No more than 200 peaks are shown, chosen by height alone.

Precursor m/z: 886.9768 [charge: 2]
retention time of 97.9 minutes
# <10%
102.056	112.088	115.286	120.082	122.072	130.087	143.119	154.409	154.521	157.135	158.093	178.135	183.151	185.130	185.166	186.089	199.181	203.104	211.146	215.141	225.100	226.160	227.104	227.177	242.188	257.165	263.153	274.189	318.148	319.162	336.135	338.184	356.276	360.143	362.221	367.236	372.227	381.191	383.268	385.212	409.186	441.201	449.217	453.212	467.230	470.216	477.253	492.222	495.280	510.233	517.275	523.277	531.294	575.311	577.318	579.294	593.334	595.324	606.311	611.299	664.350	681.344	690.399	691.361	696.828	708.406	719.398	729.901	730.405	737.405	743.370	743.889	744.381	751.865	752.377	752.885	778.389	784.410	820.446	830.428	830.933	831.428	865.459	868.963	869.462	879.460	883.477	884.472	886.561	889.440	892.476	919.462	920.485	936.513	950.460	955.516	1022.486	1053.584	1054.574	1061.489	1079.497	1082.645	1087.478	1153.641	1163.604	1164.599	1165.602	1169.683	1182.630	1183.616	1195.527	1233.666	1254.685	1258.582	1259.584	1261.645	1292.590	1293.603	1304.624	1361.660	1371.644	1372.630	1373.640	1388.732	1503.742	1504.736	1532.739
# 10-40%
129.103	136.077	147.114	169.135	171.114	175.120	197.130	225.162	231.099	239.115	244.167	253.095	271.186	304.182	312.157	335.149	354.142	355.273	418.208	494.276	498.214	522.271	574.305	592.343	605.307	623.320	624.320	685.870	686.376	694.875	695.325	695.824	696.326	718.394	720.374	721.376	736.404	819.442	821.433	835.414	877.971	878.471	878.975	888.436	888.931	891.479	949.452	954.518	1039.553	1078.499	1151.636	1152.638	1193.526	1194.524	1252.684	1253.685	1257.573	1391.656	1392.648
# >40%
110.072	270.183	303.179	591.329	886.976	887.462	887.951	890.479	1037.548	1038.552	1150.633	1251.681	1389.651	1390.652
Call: IGVDHTIFAVEPGYVR (secure)
Chemical formula: C82H125N21O23; Precursor mass error: +7.5 ppm; Intensity explained: 52%; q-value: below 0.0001; Taxon: Candida albicans; Stretches of unproven order: G13-Y14
Fragment assignments: 270.183 is b3 | 1037.548 is y9 | 591.329 is y5 | 1150.633 is y10 | 1038.552 is y9 M+1 | 886.976 is precursor 2+ | 1251.681 is y11 | 110.072 is immonium H | 890.479 is y8 | 623.320 is b6 | 175.120 is y1 | 1252.684 is y11 M+1 | 878.471 is precursor-H2O 2+ M+1 | 1151.636 is y10 M+1 | 877.971 is precursor-H2O 2+ | 522.271 is b5 | 720.374 is y6 | 171.114 is b2 | 819.442 is y7 | 494.276 is y4 | 605.307 is b6-H2O | 253.095 is int DH | 891.479 is y8 M+1 | 136.077 is immonium Y | 574.305 is y5-NH3 | 878.975 is precursor-H2O 2+ M+2 | 1039.553 is y9 M+2 | 197.130 is int TI-H2O | 685.870 is y12-H2O 2+ | 736.404 is b7 | 1152.638 is y10 M+2 | 1253.685 is y11 M+2 | 271.186 is b3 M+1 | 686.376 is y12-H2O 2+ M+1 | 718.394 is b7-H2O | 239.115 is int HT | 721.376 is y6 M+1 | 624.320 is b6 M+1 | 954.518 is b9 | 694.875 is y12 2+ | 354.142 is int DHT | 821.433 is y15-H2O 2+ | 1182.630 is b11 | 883.477 is b8 | 820.446 is y7 M+1 | 120.082 is immonium F | 737.405 is b7 M+1 | 595.324 is a6 | 495.280 is y4 M+1 | 409.186 is int GVDH | 1053.584 is b10 | 523.277 is b5 M+1 | 1388.732 is y12 | 830.933 is y15 2+ M+1 | 215.141 is int TI | 830.428 is y15 2+ | 719.398 is b7-H2O M+1 | 865.459 is b8-H2O | 1254.685 is y11 M+3 | 225.100 is int DH-CO | 892.476 is y8 M+2 | 385.212 is b4 | 606.311 is b6-H2O M+1 | 336.135 is int DHT-H2O | 477.253 is y4-NH3 | 955.516 is b9 M+1 | 318.148 is int PGY | 227.104 is int EP | 467.230 is int DHTI | 242.188 is a3 | 112.088 is immonium R-NH3 | 708.406 is a7 | 1153.641 is y10 M+3 | 453.212 is int VDHT | 143.119 is a2 | 831.428 is y15 2+ M+2 | 274.189 is y2 | 158.093 is y1-NH3 | 257.165 is y2-NH3 | 102.056 is immonium E | 575.311 is y5-NH3 M+1 | 1233.666 is y11-H2O

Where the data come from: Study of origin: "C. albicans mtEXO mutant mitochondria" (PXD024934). organism=Candida albicans. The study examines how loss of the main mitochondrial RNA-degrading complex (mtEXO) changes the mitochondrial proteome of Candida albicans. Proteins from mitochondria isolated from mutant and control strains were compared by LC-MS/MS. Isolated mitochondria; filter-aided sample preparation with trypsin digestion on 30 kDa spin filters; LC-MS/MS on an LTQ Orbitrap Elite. Conditions of this sample: material: isolated mitochondria; extract: FASP trypsin digest. Digested with trypsin. Fragmentation: HCD; instrument: LTQ Orbitrap Elite.